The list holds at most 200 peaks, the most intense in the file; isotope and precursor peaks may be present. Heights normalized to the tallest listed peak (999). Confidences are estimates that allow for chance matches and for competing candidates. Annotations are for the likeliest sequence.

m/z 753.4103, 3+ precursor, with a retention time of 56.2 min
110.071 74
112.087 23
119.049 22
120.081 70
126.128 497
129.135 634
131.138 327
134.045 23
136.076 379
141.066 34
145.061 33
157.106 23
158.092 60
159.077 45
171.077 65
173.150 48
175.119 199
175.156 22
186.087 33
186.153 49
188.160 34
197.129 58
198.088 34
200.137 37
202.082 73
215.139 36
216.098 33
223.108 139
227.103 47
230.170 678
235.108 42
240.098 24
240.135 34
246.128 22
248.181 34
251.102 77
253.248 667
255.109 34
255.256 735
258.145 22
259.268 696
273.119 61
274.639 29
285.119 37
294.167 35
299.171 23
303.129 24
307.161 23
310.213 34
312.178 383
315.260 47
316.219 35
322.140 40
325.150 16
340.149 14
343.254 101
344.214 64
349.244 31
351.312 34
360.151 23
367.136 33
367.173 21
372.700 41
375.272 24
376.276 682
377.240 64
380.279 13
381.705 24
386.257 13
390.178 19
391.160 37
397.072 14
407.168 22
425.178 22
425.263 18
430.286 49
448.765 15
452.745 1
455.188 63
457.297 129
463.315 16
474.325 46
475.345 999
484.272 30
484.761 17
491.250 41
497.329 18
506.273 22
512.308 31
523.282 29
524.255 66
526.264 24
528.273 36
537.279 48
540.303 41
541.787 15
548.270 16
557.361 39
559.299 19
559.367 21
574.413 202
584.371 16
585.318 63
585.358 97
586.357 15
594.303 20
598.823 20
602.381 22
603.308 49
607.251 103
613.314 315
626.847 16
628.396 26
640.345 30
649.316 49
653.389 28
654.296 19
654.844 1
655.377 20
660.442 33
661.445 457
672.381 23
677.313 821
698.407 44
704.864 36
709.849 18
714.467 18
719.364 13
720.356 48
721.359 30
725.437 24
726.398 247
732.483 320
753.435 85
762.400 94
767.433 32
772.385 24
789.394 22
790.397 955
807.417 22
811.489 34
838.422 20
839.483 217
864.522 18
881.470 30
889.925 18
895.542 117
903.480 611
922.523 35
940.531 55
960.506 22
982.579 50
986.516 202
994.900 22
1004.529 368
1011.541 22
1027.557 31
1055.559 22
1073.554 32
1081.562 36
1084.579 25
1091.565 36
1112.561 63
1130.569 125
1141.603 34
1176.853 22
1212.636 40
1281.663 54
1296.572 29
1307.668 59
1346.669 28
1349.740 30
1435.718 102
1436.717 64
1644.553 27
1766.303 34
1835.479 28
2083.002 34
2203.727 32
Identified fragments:
126.128 → reporter
129.135 → reporter
131.138 → reporter
136.076 → imm Y
141.066 → int(AS-H2O)
145.061 → int(SG)
159.077 → int(AS)
186.087 → int(GGA)
197.129 → int(LT-H2O)
198.088 → int(GAS-H2O)
202.082 → int(SGG)
215.139 → int(LT)
216.098 → int(GAS)
223.108 → int(SY-CO)
230.170 → cleaved tag
235.108 → int(YA)
240.135 → int(ASV-H2O)
251.102 → int(SY)
258.145 → int(ASV)
273.119 → int(SGGA)
303.129 → int(TSGG)
316.219 → a1
322.140 → int(ASY)
344.214 → b1
376.276 → y1
475.345 → y2
484.272 → b3-CH4SO
491.250 → b2
548.270 → b3
574.413 → y3
613.314 → b4-CH4SO
649.316 → a4
661.445 → y4
677.313 → b4
714.467 → y5-H2O
726.398 → y13-NH3++
732.483 → y5
762.400 → a5
772.385 → b5-H2O
790.397 → b5
839.483 → b6-CH4SO
895.542 → y6
903.480 → b6
940.531 → b7-CH4SO
982.579 → y7
986.516 → b7-H2O
1004.529 → b7
1027.557 → b8-CH4SO
1073.554 → b8-H2O
1084.579 → b9-CH4SO
1091.565 → b8
1130.569 → b9-H2O
1141.603 → b10-CH4SO
1212.636 → b11-CH4SO
Peptide call: [TMT6plex]-NM[Oxidation]GEILTSGGASYASVVK[TMT6plex]
Conf.: firm
Lower-ranked matches: none in contention
Theoretical neutral mass: 2257.2030 Da
Precursor error: +2.7 ppm
Bonds covered: 15 of 17
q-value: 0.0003
From protein: Uncharacterized protein (KIW84_054967, A0A9D5AJ66)
Protein's organism: Pisum sativum
Measured neutral mass: 2257.209 Da
Stretches of unproven order: G9-A11

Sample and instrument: In terms of species, the sample is from Lathyrus oleraceus subsp. oleraceus. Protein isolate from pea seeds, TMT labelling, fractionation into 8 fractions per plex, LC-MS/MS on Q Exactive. Sample details: material: seed protein isolate. Protein cleavage by trypsin. The instrument used was Q Exactive.